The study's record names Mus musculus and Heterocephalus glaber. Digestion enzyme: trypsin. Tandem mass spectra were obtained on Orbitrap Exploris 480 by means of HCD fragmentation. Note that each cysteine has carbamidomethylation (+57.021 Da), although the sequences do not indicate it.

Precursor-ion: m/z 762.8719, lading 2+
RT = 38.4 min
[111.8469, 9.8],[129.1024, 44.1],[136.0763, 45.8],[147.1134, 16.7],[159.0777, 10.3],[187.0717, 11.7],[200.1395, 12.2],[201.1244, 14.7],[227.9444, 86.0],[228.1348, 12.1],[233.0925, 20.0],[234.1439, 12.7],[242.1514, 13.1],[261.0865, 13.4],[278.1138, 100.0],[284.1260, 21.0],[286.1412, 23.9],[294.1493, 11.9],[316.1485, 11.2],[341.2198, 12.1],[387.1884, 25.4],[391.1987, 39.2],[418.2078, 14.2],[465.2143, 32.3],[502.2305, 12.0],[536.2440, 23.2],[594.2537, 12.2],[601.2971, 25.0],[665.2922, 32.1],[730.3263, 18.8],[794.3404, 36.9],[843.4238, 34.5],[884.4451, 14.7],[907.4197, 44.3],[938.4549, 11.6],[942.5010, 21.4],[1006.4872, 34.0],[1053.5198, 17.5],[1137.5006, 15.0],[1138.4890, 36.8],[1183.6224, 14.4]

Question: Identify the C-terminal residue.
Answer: K, lysine.

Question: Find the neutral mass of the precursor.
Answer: From (m/z − 1.00728) × 2 we get 1523.729 Da.

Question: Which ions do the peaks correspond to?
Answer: {"129.1024": "y1-18", "136.0763": "Imm-Y", "147.1134": "y1", "159.0777": "internal-EG-28", "187.0717": "internal-EG", "200.1395": "internal-NL-28", "228.1348": "internal-NL", "242.1514": "internal-LQ", "261.0865": "b2-17", "278.1138": "b2", "294.1493": "y2", "341.2198": "internal-LQV", "391.1987": "b3", "465.2143": "y4", "502.2305": "b4-17", "594.2537": "y5", "601.2971": "b5-17", "665.2922": "y6", "794.3404": "y7", "843.4238": "b7-17", "907.4197": "y8", "1006.4872": "y9"}

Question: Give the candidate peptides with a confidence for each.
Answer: YNLQVLEAEGNM[+15.9949]K
Assignment confidence: very high, 99%

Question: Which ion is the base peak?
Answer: That's b2 at m/z 278.1138, in other words the first 2 residues (YN), charge 1+.

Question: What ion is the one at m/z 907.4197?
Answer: m/z 907.4197 is identified as y8, representing the last 8 residues (LEAEGNMK), charge 1+.